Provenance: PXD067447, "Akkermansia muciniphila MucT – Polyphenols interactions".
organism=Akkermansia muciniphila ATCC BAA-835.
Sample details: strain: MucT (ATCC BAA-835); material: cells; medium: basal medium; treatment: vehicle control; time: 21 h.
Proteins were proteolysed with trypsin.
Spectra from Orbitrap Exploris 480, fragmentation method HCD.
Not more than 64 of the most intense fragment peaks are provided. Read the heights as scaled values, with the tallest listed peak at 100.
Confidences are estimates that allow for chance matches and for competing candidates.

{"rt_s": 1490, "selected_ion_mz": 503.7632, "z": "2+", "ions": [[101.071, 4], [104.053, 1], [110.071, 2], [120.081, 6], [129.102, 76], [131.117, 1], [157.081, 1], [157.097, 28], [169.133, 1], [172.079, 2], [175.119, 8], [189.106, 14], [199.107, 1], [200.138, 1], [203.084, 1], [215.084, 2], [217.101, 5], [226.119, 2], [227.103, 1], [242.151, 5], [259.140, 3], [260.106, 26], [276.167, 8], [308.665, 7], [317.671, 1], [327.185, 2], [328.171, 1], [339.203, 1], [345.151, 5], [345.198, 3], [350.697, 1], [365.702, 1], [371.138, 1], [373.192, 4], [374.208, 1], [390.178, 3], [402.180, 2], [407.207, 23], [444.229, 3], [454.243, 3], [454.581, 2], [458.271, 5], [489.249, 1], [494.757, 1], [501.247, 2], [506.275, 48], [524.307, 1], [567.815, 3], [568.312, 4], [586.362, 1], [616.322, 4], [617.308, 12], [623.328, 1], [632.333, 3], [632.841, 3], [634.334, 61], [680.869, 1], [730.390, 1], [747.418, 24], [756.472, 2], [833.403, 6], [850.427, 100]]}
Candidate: GVCLQVMTR (firm)
Share of listed intensity explained: 88%
Backbone bonds with an ion: 7 of 8
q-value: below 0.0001
Measured neutral mass: 1005.512 Da
Ion assignments: Imm-Q (101.071) | Imm-M (104.053) | a_2 (129.102) | b_2 (157.097) | y_1 (175.119) | int. CL-CO (189.106) | int. VC (203.084) | int. CL (217.101) | int. LQ (242.151) | y_2-NH3 (259.140) | b_3 (260.106) | y_2 (276.167) | y_5-H2O(2+) (308.665) | y_5(2+) (317.671) | a_4 (345.198) | y_6-NH3(2+) (365.702) | b_4 (373.192) | y_3-NH3 (390.178) | y_3 (407.207) | int. VCLQ (444.229) | y_4-NH3 (489.249) | p-H2O(2+) (494.757) | b_5 (501.247) | y_4 (506.275) | y_5-H2O (616.322) | y_5-NH3 (617.308) | y_5 (634.334) | y_6-NH3 (730.390) | y_6 (747.418) | y_7-NH3 (833.403) | y_7 (850.427)